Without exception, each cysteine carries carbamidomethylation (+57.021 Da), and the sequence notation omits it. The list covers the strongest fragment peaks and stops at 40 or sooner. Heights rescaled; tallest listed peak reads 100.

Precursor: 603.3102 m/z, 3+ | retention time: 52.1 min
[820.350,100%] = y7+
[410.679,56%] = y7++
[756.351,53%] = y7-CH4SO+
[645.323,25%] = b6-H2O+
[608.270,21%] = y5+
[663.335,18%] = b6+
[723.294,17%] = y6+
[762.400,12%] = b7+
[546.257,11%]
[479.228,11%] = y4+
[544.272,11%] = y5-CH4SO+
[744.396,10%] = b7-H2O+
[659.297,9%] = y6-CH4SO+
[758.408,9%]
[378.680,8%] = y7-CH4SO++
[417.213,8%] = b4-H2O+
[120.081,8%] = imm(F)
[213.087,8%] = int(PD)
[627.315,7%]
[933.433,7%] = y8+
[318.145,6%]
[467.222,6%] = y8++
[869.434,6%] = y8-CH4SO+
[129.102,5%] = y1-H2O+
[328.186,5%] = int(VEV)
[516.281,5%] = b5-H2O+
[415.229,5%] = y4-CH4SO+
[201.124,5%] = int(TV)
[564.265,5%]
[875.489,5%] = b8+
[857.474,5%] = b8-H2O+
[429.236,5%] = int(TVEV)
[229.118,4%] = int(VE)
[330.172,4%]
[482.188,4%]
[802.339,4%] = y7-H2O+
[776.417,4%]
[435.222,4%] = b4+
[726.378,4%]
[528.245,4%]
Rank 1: VSFTVEVLLPDEGM(+15.99)QK
Match confidence: 0.99
Runners-up: none
Modified residues: oxidation on M14; Calculated mass: 1806.9074 Da; Error: +0.8 ppm; Protein: SEC14-like protein 3 (SEC14L3, Q9UDX4); Observed mass: 1806.909 Da

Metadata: The sample material stems from Homo sapiens. Proteolysis: trypsin. Fragmentation technique: HCD.